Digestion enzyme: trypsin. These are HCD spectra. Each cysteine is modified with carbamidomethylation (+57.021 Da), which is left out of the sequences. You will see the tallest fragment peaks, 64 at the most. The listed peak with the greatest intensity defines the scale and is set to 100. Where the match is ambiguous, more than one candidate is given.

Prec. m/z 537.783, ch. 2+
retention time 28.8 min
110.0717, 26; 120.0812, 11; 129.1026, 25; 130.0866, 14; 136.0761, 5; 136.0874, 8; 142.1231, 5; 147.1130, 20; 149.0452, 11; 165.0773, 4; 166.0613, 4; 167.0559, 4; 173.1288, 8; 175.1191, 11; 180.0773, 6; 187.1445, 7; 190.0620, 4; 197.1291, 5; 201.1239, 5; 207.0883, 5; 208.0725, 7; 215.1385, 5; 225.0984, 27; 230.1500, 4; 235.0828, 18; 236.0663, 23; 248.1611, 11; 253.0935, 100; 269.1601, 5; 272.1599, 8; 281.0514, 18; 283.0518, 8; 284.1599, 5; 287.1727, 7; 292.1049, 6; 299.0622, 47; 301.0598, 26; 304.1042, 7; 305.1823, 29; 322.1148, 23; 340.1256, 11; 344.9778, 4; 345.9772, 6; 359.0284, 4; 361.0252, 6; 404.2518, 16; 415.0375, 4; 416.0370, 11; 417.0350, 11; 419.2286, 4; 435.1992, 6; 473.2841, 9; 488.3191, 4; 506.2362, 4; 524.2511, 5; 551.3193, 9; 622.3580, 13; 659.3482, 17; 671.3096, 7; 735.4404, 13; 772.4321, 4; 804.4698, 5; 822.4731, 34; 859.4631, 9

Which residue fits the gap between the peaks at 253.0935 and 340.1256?
That is a gap of 87.0321, so it matches serine (S) (residue mass 87.0320).

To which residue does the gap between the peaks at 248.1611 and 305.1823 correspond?
Between the peaks lies a gap of 57.0212, matching glycine (G), for which the residue mass is 57.0215.

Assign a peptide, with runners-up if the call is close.
N[Deamidated]HSLAFVGTK
ID confidence: 99%
Lower-ranked matches: none

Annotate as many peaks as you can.
y1 (147.1130) | y2 (248.1611) | y3 (305.1823) | y4 (404.2518) | y5 (551.3193) | y6 (622.3580) | y7 (735.4404) | y8 (822.4731) | b2 (253.0935) | b3 (340.1256) | b5 (524.2511) | b6 (671.3096) | y1-H2O (129.1026) | y1-NH3 (130.0866) | y2-H2O (230.1500) | y3-H2O (287.1727) | y8-H2O (804.4698) | b2-H2O (235.0828) | b2-NH3 (236.0663) | b3-H2O (322.1148) | b4-H2O (435.1992) | b5-H2O (506.2362) | a2 (225.0984) | int. SL-CO (173.1288) | int. SL (201.1239) | int. SLA (272.1599) | int. SLAF (419.2286) | imm H (110.0717) | imm F (120.0812)

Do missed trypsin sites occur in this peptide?
There are none.

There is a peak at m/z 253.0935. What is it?
Peak at m/z 253.0935, assigned b2: the first 2 residues (NH), charge 1+.